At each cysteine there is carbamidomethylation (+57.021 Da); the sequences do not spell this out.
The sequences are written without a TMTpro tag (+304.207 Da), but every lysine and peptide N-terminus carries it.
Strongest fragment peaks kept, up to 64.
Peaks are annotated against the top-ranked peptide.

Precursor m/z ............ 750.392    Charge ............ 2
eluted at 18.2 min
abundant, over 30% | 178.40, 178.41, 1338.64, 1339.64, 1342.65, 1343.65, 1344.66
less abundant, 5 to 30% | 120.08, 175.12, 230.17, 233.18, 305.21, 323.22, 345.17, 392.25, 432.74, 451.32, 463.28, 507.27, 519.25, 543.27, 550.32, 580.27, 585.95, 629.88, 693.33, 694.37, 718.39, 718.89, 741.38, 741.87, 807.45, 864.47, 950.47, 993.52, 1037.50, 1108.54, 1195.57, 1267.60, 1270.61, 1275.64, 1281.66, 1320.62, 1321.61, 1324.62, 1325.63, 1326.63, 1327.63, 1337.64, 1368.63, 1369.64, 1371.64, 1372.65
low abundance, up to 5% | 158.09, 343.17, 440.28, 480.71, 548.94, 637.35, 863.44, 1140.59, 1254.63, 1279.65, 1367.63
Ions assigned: 120.08 = imm F | 158.09 = y1-NH3+ | 175.12 = y1+ | 305.21 = cleaved tag | 343.17 = y3-NH3+ | 392.25 = b1+ | 463.28 = b2+ | 507.27 = y4+ | 519.25 = y10++ | 550.32 = b3+ | 637.35 = b4+ | 693.33 = y6+ | 694.37 = b5+ | 741.38 = parent-H2O++ | 741.87 = parent-NH3++ | 807.45 = b6+ | 863.44 = y8+ | 864.47 = b7+ | 950.47 = y9+ | 993.52 = b8+ | 1037.50 = y10+ | 1108.54 = y11+ | 1140.59 = b9+ | 1254.63 = b10+
Match: SASSGLGEFNAR
Probability correct: 0.99
Close rivals: none close
Mods: only the fixed ones
Elemental formula: C57[13C]7H103N17[15N]2O22
Monoisotopic mass: 1498.7701 Da
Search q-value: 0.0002
Protein match: Rab11 family-interacting protein 4 (RAB11FIP4, Q86YS3)
Species: Homo sapiens

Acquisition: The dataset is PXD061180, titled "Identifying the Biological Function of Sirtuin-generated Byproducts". Sample origin: Homo sapiens. Experimental condition: strain: HCT116; material: cell lysate; extract: soluble fraction after 48-58 °C heat gradient; multiplexed treatments: water control, O-acetyl-ADP-ribose, ADP-ribose, nicotinamide, NAD, AMP (1 mM each). The peptides result from digestion with trypsin. Note that the data were acquired on Orbitrap Fusion Lumos with HCD fragmentation.